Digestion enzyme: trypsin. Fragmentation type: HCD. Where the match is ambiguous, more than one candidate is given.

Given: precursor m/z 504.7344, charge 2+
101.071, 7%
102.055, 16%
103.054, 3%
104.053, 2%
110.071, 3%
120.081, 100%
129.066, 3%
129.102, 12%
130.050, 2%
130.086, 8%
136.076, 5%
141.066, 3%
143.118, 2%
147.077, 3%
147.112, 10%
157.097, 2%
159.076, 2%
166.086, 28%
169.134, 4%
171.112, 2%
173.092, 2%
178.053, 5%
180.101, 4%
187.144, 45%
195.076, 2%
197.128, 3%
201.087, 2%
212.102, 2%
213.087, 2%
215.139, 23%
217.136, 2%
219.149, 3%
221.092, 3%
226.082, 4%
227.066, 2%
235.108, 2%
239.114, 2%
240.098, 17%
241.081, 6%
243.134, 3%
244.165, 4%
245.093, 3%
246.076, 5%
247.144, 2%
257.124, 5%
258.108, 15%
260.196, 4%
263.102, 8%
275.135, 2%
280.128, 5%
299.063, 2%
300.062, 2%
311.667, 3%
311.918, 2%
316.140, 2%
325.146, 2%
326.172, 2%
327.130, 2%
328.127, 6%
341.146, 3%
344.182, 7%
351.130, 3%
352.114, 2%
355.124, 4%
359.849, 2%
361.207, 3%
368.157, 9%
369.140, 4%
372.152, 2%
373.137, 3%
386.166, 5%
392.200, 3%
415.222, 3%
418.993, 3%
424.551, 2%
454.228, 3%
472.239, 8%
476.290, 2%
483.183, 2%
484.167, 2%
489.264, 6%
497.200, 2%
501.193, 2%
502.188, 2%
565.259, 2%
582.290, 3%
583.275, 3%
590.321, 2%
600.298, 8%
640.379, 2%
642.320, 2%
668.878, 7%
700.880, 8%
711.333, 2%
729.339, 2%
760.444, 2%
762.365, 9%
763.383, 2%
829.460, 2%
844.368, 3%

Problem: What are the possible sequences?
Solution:
* TLEQQENF: secure

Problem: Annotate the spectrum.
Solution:
immonium F 120.08
a2 187.14
y1 166.09
b2 215.14
internal-EQ-H2O 240.10
immonium E 102.06
internal-EQ 258.11
internal-EQQ-H2O 368.16
b5 600.30
b4 472.24
y2-NH3 263.10
b3 344.18
immonium Q 101.07
internal-QQ 257.12
internal-EQQ 386.17
y2 280.13
internal-LE 243.13
b5-NH3 583.28
b4-H2O 454.23
b2-H2O 197.13
b5-H2O 582.29
b6 729.34
internal-QEN 372.15
b3-H2O 326.17
b6-H2O 711.33

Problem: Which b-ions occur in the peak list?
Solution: b2, b3, b4, b5 and b6.

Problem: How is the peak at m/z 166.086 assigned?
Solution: m/z 166.086, ion y1, the last residue (F), charge 1+.